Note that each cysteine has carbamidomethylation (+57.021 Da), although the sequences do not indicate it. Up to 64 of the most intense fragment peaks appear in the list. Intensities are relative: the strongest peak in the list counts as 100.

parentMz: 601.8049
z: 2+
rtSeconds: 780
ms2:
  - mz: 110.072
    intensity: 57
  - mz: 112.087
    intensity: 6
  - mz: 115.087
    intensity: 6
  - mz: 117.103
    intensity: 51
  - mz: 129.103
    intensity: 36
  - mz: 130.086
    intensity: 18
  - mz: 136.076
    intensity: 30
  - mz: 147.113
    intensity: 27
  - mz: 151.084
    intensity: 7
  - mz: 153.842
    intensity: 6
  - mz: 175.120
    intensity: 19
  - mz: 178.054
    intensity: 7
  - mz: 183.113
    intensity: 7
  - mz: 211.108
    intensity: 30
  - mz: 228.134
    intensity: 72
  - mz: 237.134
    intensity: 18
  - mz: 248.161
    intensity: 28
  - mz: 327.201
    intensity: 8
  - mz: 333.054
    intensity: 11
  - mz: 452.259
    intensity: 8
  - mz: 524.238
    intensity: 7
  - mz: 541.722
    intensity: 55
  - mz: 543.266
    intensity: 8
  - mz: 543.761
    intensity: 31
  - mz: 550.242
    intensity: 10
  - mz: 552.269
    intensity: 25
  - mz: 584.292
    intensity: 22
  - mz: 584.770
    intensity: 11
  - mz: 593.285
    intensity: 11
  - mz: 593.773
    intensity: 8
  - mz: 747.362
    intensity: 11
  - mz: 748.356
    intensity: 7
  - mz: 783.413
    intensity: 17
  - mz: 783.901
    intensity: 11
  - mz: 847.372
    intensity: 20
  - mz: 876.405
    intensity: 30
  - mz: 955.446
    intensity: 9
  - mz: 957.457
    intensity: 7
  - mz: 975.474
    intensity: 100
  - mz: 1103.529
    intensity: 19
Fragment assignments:
y1: 147.11
y2: 248.16
y6: 747.36
y7: 876.41
y8: 975.47
y9: 1103.53
y9++: 552.27
b2: 228.13
b3: 327.20
b8: 955.45
y1-H2O: 129.10
y1-NH3: 130.09
y8-H2O: 957.46
y9-H2O++: 543.27
y9-NH3++: 543.76
b2-NH3: 211.11
prec-NH3++: 593.29
imm. Y: 136.08
Putative peptide: VQVEYKGETK + a sodium ion in place of a proton (+21.982 Da) (site open), 90%
Neutral mass: 1201.595 Da

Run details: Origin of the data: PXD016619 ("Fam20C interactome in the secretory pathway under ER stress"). Taxonomy: Homo sapiens. Recorded for this sample: strain: HepG2; material: cells; genotype: FLAG-tagged Fam20C overexpression; extract: anti-FLAG immunoprecipitation, in-gel digest. enzyme=trypsin. MS instrument: Q Exactive | fragmentation: HCD.